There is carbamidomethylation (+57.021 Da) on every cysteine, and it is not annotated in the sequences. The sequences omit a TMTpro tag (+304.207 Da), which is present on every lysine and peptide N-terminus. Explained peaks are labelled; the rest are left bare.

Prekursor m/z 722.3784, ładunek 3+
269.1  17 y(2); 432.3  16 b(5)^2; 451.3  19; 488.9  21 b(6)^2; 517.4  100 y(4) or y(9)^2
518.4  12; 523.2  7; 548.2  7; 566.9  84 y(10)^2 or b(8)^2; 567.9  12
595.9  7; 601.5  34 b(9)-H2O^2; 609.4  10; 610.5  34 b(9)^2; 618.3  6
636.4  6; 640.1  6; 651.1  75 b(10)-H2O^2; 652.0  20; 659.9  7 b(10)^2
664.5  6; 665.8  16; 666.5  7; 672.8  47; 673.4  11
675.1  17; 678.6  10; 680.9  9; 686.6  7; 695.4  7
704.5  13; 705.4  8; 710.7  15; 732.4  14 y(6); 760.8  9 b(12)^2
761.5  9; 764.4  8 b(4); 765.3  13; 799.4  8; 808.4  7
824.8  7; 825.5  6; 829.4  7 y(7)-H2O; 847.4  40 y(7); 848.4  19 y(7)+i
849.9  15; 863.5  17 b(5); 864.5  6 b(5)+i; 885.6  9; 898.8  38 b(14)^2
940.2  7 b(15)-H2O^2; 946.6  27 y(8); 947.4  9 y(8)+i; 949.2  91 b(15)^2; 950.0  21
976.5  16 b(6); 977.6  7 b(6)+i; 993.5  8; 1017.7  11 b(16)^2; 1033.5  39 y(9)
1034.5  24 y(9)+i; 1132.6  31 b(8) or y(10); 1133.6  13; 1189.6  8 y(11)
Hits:
1. LGCEVLGVSVDSQFTHL - 99%
Formula: C89[13C]7H154N22[15N]2O30S
Intensity explained: 67%
Backbone bonds with an ion: 11 of 16
From protein: Peroxiredoxin-2 (PRDX2, P32119)
Residues: 68-84
Protein's organism: Homo sapiens
Observed mass: 2164.113 Da
Specificity: one end was not made by the enzyme

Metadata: The sample under study is from Homo sapiens. The sample: material: retina (macular punch inferior to fovea); mixed in multiplex: post-mortem interval 12 h and 18 h, 7 donors; fraction: high pH fraction 26% acetonitrile. The protein sample was treated with trypsin for digestion. Fragmentation was carried out by CID, with Orbitrap Eclipse as the instrument. MS2 resolution: low (0.5 m/z tolerance).